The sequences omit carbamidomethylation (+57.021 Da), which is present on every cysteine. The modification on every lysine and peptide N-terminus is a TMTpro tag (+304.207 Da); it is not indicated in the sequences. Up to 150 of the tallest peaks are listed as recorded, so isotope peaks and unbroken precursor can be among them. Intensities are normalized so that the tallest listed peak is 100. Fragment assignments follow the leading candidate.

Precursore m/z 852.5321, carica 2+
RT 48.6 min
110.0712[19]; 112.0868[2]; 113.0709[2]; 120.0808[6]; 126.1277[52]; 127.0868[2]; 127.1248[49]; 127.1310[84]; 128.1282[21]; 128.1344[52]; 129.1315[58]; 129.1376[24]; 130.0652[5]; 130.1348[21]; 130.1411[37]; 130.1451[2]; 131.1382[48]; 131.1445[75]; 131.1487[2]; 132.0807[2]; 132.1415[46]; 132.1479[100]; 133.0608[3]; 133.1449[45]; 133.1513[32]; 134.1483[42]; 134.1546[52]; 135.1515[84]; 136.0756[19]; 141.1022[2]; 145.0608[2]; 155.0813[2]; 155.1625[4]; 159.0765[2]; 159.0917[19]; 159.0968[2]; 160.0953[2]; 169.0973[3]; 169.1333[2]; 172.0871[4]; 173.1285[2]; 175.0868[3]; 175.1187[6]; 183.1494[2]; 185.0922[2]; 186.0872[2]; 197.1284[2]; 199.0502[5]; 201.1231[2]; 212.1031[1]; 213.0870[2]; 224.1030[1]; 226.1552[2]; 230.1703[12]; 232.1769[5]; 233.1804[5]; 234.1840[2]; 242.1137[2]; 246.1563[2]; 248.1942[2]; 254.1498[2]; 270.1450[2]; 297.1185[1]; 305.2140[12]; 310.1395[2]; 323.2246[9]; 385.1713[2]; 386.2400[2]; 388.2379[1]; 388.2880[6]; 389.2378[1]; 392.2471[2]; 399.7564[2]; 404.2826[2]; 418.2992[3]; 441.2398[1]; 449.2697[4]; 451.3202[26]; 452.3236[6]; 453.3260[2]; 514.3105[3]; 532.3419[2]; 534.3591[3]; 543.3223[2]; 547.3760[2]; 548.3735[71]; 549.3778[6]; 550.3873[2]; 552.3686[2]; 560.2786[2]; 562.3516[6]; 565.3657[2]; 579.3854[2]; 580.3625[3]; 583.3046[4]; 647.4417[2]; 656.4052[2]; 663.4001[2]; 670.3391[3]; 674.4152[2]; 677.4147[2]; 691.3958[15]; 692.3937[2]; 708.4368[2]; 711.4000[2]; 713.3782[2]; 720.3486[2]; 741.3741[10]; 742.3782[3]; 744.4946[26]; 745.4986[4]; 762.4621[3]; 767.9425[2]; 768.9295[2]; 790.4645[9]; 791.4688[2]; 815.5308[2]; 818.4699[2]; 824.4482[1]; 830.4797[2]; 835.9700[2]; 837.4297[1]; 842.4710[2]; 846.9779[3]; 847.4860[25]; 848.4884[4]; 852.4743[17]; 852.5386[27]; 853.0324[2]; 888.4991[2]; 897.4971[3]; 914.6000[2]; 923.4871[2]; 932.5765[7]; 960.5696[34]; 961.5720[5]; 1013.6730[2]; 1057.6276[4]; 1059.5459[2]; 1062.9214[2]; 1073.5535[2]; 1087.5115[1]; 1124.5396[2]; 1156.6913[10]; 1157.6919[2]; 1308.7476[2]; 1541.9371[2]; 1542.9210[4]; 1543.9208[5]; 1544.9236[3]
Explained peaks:
126.1277 tag reporter
127.1248 tag reporter
127.1310 tag reporter
128.1282 tag reporter
128.1344 tag reporter
129.1315 tag reporter
129.1376 tag reporter
130.1348 tag reporter
130.1411 tag reporter
130.1451 tag reporter
131.1382 tag reporter
131.1445 tag reporter
131.1487 tag reporter
132.1415 tag reporter
132.1479 tag reporter
133.1449 tag reporter
133.1513 tag reporter
134.1483 tag reporter
134.1546 tag reporter
135.1515 tag reporter
169.1333 internal PV-28
173.1285 internal SI-28
197.1284 internal PV
201.1231 internal SI
305.2140 whole tag
449.2697 b2
451.3202 y1
452.3236 y1 isotope
453.3260 y1 2nd isotope
534.3591 a3
548.3735 y2
549.3778 y2 isotope
562.3516 b3
647.4417 y3
663.4001 y10-17^2+
691.3958 b4
692.3937 b4 isotope
744.4946 y4
745.4986 y4 isotope
790.4645 b5
791.4688 b5 isotope
847.4860 b6
848.4884 b6 isotope
914.6000 y6
932.5765 a7
960.5696 b7
961.5720 b7 isotope
1013.6730 y7
1057.6276 b8
1156.6913 b9
1157.6919 b9 isotope
Top candidate: GSIEVGIPVPK
Posterior probability: 0.99
Modified residues: only the fixed ones
Elemental formula: C66[13C]14H136N14[15N]4O21
Calculated mass: 1703.0479 Da
Intensity explained: 78%
Backbone bonds with an ion: 9 of 10
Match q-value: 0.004
Source protein: Methylcrotonoyl-CoA carboxylase subunit alpha, mitochondrial (Mccc1, Q99MR8)
Location: 621-631
Species: Mus musculus
Order not fixed by the main ion series: G1-S2

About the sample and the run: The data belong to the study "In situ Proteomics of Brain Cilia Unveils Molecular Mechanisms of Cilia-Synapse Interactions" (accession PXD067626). Sample from Mus musculus. Sample conditions: extract: streptavidin-enriched biotinylated proteins; fraction: fraction 6. Cleaved with trypsin. Dissociation method: HCD.